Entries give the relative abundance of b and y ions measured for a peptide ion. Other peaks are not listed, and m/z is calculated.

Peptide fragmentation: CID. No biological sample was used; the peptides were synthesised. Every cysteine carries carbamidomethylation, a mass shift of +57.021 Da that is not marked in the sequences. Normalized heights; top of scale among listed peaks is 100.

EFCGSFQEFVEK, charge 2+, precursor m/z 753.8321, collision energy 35
> 276.155	16 "y2"
> 277.118	6 "b2"
> 375.224	13 "y3"
> 390.200	1 "y6^2"
> 437.149	6 "b3"
> 494.170	3 "b4"
> 507.251	2 "y8^2"
> 522.292	27 "y4"
> 581.202	4 "b5"
> 615.777	100 "y10^2"
> 651.335	29 "y5"
> 689.311	17 "y11^2"
> 728.271	9 "b6"
> 779.393	34 "y6"
> 856.329	6 "b7"
> 926.462	35 "y7"
> 985.372	7 "b8"
> 1013.494	16 "y8"
> 1070.515	53 "y9"
> 1132.440	5 "b9"
> 1230.546	14 "y10"
> 1231.509	13 "b10"
> 1360.551	6 "b11"
> 1377.614	1 "y11"

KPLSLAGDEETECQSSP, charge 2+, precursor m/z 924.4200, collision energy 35
> 290.135	2 "y3"
> 339.239	2 "b3"
> 391.724	2 "b8^2"
> 418.193	3 "y4"
> 426.271	4 "b4"
> 539.355	3 "b5"
> 571.290	2 "b11^2"
> 578.224	8 "y5"
> 610.392	6 "b6"
> 635.812	4 "b12^2"
> 667.414	5 "b7"
> 707.266	4 "y6"
> 715.827	9 "b13^2"
> 779.856	16 "b14^2"
> 782.441	13 "b8"
> 808.314	9 "y7"
> 823.372	36 "b15^2"
> 866.888	100 "b16^2"
> 911.483	9 "b9"
> 1040.526	17 "b10"
> 1066.399	5 "y9"
> 1141.573	10 "b11"
> 1238.448	6 "y11"
> 1270.616	22 "b12"
> 1309.485	1 "y12"
> 1430.647	15 "b13"
> 1558.705	8 "b14"
> 1622.685	1 "y15"
> 1645.737	7 "b15"
> 1719.738	1 "y16"
> 1732.769	2 "b16"

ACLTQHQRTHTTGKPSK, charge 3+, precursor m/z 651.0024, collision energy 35
> 230.150	1 "y4^2"
> 232.075	10 "b2"
> 331.198	21 "y3"
> 345.159	1 "b3"
> 428.238	2 "y8^2"
> 446.207	9 "b4"
> 459.293	1 "y4"
> 498.246	17 "b8^2"
> 516.314	4 "y5"
> 548.769	8 "b9^2"
> 556.812	22 "y10^2"
> 574.265	1 "b5"
> 617.299	50 "b10^2"
> 617.362	50 "y6"
> 620.841	52 "y11^2"
> 667.823	20 "b11^2"
> 689.371	18 "y12^2"
> 711.324	25 "b6"
> 718.347	19 "b12^2"
> 718.409	19 "y7"
> 746.857	4 "b13^2"
> 753.400	16 "y13^2"
> 803.924	79 "y14^2"
> 810.905	100 "b14^2"
> 839.383	15 "b7"
> 855.468	10 "y8"
> 859.431	2 "b15^2"
> 860.466	58 "y15^2"
> 902.947	56 "b16^2"
> 956.516	4 "y9"
> 995.484	11 "b8"
> 1096.532	5 "b9"
> 1334.638	1 "b11"

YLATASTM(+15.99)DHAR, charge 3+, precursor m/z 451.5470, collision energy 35
> 175.119	1 "y1"
> 246.156	1 "y2"
> 277.155	16 "b2"
> 323.142	1 "y5^2"
> 348.192	3 "b3"
> 373.666	1 "y6^2"
> 383.215	1 "y3"
> 417.182	3 "y7^2"
> 498.242	1 "y4"
> 503.225	11 "y9^2"
> 520.277	1 "b5"
> 538.743	100 "y10^2"
> 595.285	4 "y11^2"
> 607.309	1 "b6"
> 645.277	1 "y5"
> 708.356	1 "b7"
> 746.325	1 "y6"
> 833.357	1 "y7"
> 904.394	1 "y8"

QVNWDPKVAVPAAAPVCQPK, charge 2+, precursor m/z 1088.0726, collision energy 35
> 342.177	1 "b3"
> 372.224	1 "y3"
> 519.774	1 "y10^2"
> 528.257	1 "b4"
> 532.255	3 "y4"
> 569.306	1 "b10^2"
> 569.308	1 "y11^2"
> 631.323	1 "y5"
> 643.283	14 "b5"
> 653.351	1 "b12^2"
> 654.361	1 "y13^2"
> 718.408	1 "y14^2"
> 724.388	1 "b14^2"
> 728.376	19 "y6"
> 740.336	1 "b6"
> 766.935	98 "y15^2"
> 799.413	8 "y7"
> 822.449	1 "b16^2"
> 824.448	1 "y16^2"
> 868.431	1 "b7"
> 870.450	5 "y8"
> 917.488	2 "y17^2"
> 941.487	7 "y9"
> 966.493	3 "b18^2"
> 967.500	6 "b8"
> 974.509	8 "y18^2"
> 1015.020	2 "b19^2"
> 1038.537	100 "b9"
> 1038.540	100 "y10"
> 1137.605	28 "b10"
> 1137.609	28 "y11"
> 1208.646	23 "y12"
> 1234.658	1 "b11"
> 1305.695	1 "b12"
> 1307.714	9 "y13"
> 1376.732	2 "b13"
> 1435.809	1 "y14"
> 1447.769	6 "b14"
> 1532.862	86 "y15"
> 1544.822	1 "b15"
> 1643.890	1 "b16"
> 1647.889	3 "y16"
> 1803.921	1 "b17"
> 1931.980	1 "b18"
> 1948.011	1 "y18"